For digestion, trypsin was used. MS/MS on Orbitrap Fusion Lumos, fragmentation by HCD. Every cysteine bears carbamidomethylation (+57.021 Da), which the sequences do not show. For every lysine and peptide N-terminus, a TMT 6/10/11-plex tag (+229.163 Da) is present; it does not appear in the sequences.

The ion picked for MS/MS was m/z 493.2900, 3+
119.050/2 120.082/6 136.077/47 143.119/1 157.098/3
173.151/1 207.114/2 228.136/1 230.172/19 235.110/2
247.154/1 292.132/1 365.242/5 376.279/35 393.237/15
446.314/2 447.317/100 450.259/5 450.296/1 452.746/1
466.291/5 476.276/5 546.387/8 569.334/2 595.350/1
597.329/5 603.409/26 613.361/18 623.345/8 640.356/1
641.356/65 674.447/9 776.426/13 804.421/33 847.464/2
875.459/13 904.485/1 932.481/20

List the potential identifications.
* YTFYAGVAK	secure

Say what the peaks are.
447.317 [y2], 641.356 [b3], 136.077 [immonium Y], 376.279 [y1], 804.421 [b4], 603.409 [y4], 932.481 [b6], 230.172 [intact tag], 613.361 [a3], 393.237 [b1], 875.459 [b5], 776.426 [a4], 674.447 [y5], 546.387 [y3], 623.345 [b3-H2O], 120.082 [immonium F], 476.276 [b2-H2O], 365.242 [a1], 466.291 [a2], 157.098 [int. GV], 847.464 [a5], 207.114 [int. YA-CO], 235.110 [int. YA], 228.136 [int. AGV], 904.485 [a6], 292.132 [int. YAG]